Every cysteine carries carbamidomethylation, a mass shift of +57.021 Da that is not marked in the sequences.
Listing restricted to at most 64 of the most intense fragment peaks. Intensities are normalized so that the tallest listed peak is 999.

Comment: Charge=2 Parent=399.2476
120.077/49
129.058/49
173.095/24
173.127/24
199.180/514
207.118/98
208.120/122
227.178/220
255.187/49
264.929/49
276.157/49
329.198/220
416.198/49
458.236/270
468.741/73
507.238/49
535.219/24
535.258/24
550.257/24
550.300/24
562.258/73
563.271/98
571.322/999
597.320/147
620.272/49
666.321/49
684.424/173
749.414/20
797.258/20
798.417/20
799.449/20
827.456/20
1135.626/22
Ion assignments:
m/z 199.180: a2
m/z 227.178: b2
m/z 329.198: y3
m/z 458.236: y4
m/z 571.322: y5
Rank 1: LIIEPGR (confidence 0.80)

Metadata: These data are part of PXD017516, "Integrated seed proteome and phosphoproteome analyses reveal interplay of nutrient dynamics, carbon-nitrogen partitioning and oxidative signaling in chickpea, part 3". Species: Cicer arietinum. Peptides were produced with trypsin as the protease. Run on TripleTOF 6600.